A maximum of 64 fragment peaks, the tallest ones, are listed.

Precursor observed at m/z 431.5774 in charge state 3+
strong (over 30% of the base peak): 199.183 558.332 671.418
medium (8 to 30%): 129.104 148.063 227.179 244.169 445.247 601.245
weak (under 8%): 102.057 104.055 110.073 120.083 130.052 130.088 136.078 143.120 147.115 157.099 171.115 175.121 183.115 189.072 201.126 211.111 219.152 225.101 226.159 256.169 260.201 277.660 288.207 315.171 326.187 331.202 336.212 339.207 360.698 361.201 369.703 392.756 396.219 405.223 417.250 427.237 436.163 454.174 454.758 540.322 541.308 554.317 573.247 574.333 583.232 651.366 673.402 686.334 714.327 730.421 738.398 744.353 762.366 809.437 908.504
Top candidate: EVGVVASPHELR
ID confidence: probable
Alternative assignments: none close
PTMs: none
Calculated monoisotopic mass: 1291.6884 Da
Mass error: +16.9 ppm
Stretches of unproven order: E1-V4
Fragment ions: a1 (102.057), imm(H) (110.073), y1 (175.121), a2 (201.126), b2-H2O (211.111), y4 2+ (277.660), y2 (288.207), y5 2+ (326.187), y6-H2O 2+ (360.698), y6 2+ (369.703), y7-H2O 2+ (396.219), y7 2+ (405.223), y3 (417.250), y8 2+ (454.758), y4 (554.317), y5 (651.366), y6 (738.398), y7 (809.437), y8 (908.504)

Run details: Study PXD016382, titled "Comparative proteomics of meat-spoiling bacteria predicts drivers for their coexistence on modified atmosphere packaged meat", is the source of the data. Conditions of this sample: material: bacterial cells; medium: meat simulation medium; time: exponential growth phase. Digestion enzyme: trypsin. Instrument = Q Exactive HF-X; fragmentation = HCD.